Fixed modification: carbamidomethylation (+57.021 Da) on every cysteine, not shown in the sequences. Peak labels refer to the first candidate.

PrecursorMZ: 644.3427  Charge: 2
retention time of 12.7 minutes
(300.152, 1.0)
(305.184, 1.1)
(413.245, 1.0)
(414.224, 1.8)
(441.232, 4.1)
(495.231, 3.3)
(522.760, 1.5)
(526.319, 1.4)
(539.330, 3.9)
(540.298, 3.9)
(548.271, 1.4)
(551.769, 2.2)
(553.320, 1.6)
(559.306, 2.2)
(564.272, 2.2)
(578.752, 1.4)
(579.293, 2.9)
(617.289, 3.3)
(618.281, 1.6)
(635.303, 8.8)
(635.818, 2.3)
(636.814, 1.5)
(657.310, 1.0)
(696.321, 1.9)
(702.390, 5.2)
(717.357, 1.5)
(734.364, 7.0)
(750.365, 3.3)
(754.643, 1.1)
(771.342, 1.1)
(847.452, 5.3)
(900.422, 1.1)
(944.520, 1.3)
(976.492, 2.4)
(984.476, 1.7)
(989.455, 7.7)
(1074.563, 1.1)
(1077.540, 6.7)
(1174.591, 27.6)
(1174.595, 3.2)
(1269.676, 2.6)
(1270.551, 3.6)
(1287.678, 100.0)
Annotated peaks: y3 +GTK = 305.184, y5 +EN = 548.271, y6 +S = 635.303, y7 +V = 734.364, y8 +L = 847.452, y9 +E = 976.492, y10 +T = 1077.540, y11 +P = 1174.595, b4 = 441.232, y6-H2O = 617.289, y6-NH3 = 618.281, y11-NH3²⁺ = 579.293, prec-NH3²⁺ = 635.818, prec = 1287.678
Peptide matches:
  IPTELVSENGTK (99%)
Formula: C55H94N14O21; Calculated mass: 1286.6718 Da; Precursor mass error: -0.7 ppm; Intensity explained: 62%; Cleavages seen: 8 of 11; Taxon: Saccharomyces cerevisiae; Measured neutral mass: 1286.671 Da; Stretches of unproven order: E8-N9, G10-K12

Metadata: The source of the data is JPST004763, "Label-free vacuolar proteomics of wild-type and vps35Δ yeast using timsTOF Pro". The sample originates from Saccharomyces cerevisiae. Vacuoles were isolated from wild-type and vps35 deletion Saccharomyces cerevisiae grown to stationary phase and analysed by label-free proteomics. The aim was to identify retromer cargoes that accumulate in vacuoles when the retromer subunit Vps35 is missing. Recorded for this sample: strain: BY4741; material: isolated vacuoles; genotype: vps35 deletion; time: stationary phase. Proteins were proteolysed with trypsin. Instrument = timsTOF Pro.